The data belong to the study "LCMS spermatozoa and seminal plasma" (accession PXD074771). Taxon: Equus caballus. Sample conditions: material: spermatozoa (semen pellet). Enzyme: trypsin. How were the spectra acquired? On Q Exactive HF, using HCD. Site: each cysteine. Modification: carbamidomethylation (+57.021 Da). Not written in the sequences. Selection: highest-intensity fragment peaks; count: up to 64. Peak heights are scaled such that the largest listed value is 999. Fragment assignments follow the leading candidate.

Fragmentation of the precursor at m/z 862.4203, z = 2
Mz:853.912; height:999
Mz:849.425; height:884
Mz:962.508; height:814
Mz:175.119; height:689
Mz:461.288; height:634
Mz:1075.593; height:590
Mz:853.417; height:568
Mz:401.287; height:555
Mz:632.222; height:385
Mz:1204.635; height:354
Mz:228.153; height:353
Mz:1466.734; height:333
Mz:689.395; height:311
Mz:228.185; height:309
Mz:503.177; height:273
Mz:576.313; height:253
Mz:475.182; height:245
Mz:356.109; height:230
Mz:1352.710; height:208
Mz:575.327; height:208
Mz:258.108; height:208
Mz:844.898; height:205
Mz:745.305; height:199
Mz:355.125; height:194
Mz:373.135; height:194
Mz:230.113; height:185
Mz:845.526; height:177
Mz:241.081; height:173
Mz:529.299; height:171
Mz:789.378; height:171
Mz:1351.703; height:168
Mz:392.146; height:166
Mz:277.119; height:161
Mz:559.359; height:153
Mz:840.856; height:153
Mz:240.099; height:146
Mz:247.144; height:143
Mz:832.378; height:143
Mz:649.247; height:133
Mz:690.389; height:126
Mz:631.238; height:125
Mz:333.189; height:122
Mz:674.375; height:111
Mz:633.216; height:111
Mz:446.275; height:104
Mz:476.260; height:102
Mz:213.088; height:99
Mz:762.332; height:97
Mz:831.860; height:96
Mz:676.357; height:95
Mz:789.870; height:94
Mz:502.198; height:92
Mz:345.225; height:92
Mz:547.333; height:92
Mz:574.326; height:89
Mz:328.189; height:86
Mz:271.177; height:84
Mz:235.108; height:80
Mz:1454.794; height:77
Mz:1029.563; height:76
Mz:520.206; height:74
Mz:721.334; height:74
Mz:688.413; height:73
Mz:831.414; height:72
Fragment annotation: y4 (461.288), y5 (576.313), y6 (689.395), y7 (849.425), y8 (962.508), y9 (1075.593), y10 (1204.635), y11 (1351.703), y11²⁺ (676.357), y12 (1466.734), b2 (258.108), b3 (373.135), b4 (520.206), b5 (649.247), b6 (762.332), y7-H2O (831.414), y9-H2O²⁺ (529.299), y13-NH3²⁺ (789.870), b2-H2O (240.099), b2-NH3 (241.081), b3-H2O (355.125), b3-NH3 (356.109), b4-H2O (502.198), b4-NH3 (503.177), b5-H2O (631.238), b5-NH3 (632.222), b6-NH3 (745.305), a2 (230.113), precursor-H2O²⁺ (853.417), precursor-NH3²⁺ (853.912), int(FE) (277.119), int(EDF) (392.146), y11 13C (1352.710)
Assignment: QEDFELLCLDGTRK
Conf.: very strong, 99%
Alternative assignments: none close
Mods: only the fixed ones | Elemental formula: C73H118N20O26S | Precursor error: +0.8 ppm | Share of listed intensity explained: 65% | Bond coverage: 9 of 13 | Species: Equus caballus